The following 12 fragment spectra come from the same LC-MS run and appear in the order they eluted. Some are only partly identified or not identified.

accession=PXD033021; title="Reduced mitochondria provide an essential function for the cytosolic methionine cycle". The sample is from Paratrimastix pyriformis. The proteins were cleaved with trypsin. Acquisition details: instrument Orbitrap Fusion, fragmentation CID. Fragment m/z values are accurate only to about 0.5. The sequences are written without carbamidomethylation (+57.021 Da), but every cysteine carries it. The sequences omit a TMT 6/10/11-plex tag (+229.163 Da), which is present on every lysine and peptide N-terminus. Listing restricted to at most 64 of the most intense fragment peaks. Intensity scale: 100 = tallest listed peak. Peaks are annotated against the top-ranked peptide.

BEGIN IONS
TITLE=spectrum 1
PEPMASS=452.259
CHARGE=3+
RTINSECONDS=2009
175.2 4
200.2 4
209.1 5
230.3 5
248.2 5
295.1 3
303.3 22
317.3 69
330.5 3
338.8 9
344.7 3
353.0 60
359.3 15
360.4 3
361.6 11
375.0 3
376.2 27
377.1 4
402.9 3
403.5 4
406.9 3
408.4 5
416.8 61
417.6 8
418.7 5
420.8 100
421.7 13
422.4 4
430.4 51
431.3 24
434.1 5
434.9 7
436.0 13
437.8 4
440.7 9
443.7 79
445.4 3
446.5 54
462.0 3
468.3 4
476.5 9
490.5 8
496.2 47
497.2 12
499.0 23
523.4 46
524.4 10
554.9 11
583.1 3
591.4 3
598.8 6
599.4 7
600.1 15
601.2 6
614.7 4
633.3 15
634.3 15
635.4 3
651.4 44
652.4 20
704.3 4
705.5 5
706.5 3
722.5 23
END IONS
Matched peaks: -
Leading candidate: no reliable match
Precursor neutral mass: 1353.755 Da

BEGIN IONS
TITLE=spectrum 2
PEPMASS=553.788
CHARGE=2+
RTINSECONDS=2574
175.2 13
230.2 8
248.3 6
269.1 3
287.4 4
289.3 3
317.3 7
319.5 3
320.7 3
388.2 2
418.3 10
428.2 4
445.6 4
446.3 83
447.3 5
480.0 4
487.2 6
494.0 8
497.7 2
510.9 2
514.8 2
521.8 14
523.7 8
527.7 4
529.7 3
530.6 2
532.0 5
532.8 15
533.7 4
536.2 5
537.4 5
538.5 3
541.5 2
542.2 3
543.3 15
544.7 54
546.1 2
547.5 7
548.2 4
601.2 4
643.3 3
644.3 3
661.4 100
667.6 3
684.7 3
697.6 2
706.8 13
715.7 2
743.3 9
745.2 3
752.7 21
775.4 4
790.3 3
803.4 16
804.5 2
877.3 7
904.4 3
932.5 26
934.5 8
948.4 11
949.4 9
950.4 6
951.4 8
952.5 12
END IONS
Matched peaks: 175.2 (y1 +R); 661.4 (y5); 790.3 (y6 +E); 317.3 (b1 +S); 446.3 (b2 +E); 543.3 (b3 +P); 803.4 (b5 +PY); 932.5 (b6 +E); 643.3 (y5-H2O); 428.2 (b2-H2O); 289.3 (a1); 418.3 (a2); 544.7 (parent-H2O²⁺); 447.3 (b2 iso1); 804.5 (b5 iso1)
Leading candidate: SEPPYER
Confidence in the match: 0.65
Precursor neutral mass: 1105.561 Da

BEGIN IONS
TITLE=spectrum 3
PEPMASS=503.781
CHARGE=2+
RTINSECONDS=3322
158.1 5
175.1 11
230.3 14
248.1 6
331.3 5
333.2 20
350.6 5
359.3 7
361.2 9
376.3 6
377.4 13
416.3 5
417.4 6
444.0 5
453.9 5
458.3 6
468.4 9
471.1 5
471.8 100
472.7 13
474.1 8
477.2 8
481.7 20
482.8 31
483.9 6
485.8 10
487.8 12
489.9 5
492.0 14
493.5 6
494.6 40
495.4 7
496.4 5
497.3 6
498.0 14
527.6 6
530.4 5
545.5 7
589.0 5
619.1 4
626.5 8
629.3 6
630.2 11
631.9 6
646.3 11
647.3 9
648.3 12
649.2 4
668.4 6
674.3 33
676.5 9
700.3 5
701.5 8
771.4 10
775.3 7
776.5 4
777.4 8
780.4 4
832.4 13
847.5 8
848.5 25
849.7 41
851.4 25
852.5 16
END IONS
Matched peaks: 175.1 (y1 +R); 646.3 (y6); 361.2 (b1 +M); 545.5 (b3 +LA); 674.3 (b4 +E); 775.3 (b5 +T); 832.4 (b6 +G); 158.1 (y1-NH3); 629.3 (y6-NH3); 333.2 (y3 or a1); 494.6 (parent-H2O²⁺)
Leading candidate: MLAETGR
Confidence in the match: 0.65
Precursor neutral mass: 1005.547 Da

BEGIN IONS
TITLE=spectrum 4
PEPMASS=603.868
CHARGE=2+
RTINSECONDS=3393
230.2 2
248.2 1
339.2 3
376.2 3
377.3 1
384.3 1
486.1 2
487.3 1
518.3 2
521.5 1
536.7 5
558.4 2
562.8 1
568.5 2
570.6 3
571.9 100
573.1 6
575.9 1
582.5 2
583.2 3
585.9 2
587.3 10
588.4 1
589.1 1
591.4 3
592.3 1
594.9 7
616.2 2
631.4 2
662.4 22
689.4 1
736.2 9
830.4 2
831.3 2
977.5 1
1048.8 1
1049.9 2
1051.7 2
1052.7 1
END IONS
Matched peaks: 376.2 (y1 +K); 518.3 (y3 +AA); 831.3 (b6); 594.9 (parent-H2O²⁺)
Leading candidate: M[Oxidation]AQLAAK
Confidence in the match: 0.45
Not ruled out: NMTLAAK (0.10)
Precursor neutral mass: 1205.721 Da

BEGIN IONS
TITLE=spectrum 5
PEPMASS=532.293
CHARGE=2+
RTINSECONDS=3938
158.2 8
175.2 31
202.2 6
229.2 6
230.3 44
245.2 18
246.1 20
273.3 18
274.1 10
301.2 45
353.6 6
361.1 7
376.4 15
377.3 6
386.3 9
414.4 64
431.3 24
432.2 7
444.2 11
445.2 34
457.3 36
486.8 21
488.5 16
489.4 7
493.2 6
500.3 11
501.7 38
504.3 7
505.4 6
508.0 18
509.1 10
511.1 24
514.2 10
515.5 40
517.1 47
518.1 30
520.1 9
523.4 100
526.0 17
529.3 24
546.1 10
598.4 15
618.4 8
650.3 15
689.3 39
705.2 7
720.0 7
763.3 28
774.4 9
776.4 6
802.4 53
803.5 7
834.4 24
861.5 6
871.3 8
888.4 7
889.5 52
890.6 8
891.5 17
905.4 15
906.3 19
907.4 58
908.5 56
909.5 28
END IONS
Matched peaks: 175.2 (y1 +R); 650.3 (y5); 763.3 (y6 +L); 301.2 (b1 +A); 414.4 (b2 +L); 529.3 (b3 +D); 689.3 (b4 +C); 802.4 (b5 +L); 889.5 (b6 +S); 158.2 (y1-NH3); 245.2 (y2-NH3); 871.3 (b6-H2O); 273.3 (a1); 386.3 (a2); 861.5 (a6); 523.4 (parent-H2O²⁺); 803.5 (b5 iso1); 890.6 (b6 iso1)
Leading candidate: ALDCLSR
Confidence in the match: 0.85
Elemental formula: C41[13C]4H79N12[15N]O14S
Protein match: leucine--tRNA ligase (PAPYR_1880, A0ABQ8URH5)
Precursor neutral mass: 1062.571 Da

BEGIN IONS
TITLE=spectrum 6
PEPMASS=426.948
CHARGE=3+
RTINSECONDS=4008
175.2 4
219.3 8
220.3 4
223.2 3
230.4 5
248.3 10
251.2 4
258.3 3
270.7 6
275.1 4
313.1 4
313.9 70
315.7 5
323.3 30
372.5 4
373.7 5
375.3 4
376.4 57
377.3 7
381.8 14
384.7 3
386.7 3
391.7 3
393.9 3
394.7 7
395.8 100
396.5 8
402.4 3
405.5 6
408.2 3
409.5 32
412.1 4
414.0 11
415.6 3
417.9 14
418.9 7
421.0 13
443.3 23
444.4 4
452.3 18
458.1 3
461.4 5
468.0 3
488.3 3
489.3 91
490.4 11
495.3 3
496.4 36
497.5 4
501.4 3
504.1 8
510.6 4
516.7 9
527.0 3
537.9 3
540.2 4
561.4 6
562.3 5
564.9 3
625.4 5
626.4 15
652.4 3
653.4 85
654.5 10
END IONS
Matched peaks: 376.4 (y1 +K); 489.3 (y2 +L); 626.4 (y3 +H); 313.9 (y3²⁺); 443.3 (b3 +AAA); 653.4 (b5 +PI); 395.8 (b6²⁺ +H); 452.3 (b7²⁺ +L); 421.0 (parent-H2O³⁺); 377.3 (y1 iso1); 444.4 (b3 iso1); 490.4 (y2 iso1); 654.5 (b5 iso1)
Leading candidate: AAAPIHLK
Confidence in the match: 0.85
Elemental formula: C54[13C]8H105N13[15N]2O13
Protein match: PH domain-containing protein (PAPYR_4123, A0ABQ8UKJ0)
Precursor neutral mass: 1277.822 Da

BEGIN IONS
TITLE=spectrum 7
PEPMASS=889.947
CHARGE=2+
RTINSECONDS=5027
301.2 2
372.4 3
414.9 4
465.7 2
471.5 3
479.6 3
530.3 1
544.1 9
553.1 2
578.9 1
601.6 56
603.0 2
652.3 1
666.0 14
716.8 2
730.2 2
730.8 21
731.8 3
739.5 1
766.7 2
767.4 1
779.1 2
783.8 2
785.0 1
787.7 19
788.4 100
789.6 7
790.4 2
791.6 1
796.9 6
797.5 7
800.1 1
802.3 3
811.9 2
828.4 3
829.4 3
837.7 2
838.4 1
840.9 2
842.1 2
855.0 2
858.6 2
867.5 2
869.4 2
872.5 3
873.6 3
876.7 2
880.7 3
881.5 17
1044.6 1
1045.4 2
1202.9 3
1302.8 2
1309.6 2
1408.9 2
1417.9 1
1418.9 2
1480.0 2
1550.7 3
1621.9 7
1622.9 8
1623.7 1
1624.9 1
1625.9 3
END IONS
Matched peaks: 301.2 (b1 +A); 372.4 (b2 +A); 471.5 (b3 +V); 828.4 (b4 +K); 544.1 (b6²⁺ +EE); 601.6 (b7²⁺ +D); 666.0 (b8²⁺ +E); 788.4 (b10²⁺ +ED); 730.8 (y10-H2O²⁺ or b9²⁺)
Leading candidate: AAVKEEDEEDW
Confidence in the match: 0.90
Elemental formula: C72[13C]8H121N15[15N]2O28
Protein match: WH2 domain-containing protein (PAPYR_2160, A0ABQ8UQZ8)
Precursor neutral mass: 1777.879 Da

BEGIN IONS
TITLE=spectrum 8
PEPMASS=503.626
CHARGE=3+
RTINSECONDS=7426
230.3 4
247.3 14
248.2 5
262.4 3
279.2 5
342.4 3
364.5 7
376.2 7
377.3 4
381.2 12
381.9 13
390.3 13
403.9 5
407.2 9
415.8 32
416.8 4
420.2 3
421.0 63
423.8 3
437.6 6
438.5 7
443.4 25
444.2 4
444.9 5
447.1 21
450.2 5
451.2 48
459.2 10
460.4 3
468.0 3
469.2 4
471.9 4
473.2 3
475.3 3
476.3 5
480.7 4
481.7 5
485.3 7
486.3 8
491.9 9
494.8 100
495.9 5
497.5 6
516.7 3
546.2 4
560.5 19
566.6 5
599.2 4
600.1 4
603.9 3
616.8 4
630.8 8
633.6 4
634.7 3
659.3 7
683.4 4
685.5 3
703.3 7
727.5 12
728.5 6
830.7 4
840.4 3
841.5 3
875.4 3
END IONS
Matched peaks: 390.3 (y3 +QSR); 703.3 (y6 +SLI); 546.2 (b4); 447.1 (b7²⁺ +LFS); 560.5 (b9²⁺ +LI); 486.3 (y4-NH3); 494.8 (b8-H2O²⁺)
Leading candidate: GSATLFSLIQSR
Confidence in the match: 0.85
Elemental formula: C64[13C]4H114N17[15N]O20
Protein match: Pyrophosphate:fructose 6-phosphate phosphotransferase (PAPYR_7759, A0ABQ8UHM6)
Precursor neutral mass: 1507.856 Da

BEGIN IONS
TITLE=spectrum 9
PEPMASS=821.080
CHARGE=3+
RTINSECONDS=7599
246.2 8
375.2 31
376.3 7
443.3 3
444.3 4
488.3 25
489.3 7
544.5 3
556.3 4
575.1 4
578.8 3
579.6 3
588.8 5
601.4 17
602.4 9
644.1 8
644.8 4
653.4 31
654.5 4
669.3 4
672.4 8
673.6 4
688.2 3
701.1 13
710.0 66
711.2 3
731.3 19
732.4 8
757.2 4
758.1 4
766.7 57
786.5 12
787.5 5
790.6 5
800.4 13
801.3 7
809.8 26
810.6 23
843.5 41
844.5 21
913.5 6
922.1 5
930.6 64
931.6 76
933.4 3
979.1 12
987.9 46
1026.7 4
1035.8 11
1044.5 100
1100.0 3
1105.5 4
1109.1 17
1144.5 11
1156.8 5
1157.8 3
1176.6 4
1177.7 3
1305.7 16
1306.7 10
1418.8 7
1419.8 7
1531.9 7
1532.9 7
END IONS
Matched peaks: -
Leading candidate: unidentified
Precursor neutral mass: 2460.218 Da

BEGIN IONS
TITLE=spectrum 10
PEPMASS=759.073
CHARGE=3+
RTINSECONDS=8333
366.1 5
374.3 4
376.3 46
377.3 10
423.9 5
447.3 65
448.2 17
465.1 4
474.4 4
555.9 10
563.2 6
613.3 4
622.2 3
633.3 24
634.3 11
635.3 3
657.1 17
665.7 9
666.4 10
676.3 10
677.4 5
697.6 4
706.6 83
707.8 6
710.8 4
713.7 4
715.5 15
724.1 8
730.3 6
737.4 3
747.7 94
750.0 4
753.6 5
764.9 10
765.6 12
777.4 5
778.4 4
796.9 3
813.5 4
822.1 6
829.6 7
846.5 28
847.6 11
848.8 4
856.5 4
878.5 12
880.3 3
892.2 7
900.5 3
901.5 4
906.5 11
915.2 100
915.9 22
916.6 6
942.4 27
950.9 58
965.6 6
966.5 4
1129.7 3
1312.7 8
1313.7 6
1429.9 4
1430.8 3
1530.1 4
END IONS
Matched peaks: -
Leading candidate: none found
Precursor neutral mass: 2274.197 Da

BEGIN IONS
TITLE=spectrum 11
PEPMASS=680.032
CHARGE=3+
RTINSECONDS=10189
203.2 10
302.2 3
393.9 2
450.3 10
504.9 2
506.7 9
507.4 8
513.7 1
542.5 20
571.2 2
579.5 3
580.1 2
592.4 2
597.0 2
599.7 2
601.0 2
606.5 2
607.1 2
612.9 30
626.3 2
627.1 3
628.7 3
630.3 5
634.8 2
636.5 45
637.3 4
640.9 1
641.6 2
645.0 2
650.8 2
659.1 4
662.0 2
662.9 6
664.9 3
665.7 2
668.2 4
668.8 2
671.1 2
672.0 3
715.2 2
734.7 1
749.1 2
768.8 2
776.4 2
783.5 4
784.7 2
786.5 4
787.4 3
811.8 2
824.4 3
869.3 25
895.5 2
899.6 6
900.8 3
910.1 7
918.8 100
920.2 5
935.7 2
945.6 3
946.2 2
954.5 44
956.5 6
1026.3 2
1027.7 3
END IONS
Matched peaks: -
Leading candidate: no reliable match
Precursor neutral mass: 2037.074 Da

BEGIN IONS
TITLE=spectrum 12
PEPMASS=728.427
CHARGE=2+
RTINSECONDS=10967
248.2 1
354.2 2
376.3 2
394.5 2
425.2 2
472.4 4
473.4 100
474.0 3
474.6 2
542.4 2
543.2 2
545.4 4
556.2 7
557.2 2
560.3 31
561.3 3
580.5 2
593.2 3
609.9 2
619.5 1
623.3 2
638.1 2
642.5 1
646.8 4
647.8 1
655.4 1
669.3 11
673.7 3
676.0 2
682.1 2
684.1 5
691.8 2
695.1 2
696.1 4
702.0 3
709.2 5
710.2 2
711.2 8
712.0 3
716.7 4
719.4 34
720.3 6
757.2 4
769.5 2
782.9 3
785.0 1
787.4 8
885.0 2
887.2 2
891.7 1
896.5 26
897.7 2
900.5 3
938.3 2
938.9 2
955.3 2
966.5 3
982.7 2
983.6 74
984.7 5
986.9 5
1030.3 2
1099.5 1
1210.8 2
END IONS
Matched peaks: -
Leading candidate: no peptide assigned
Precursor neutral mass: 1454.839 Da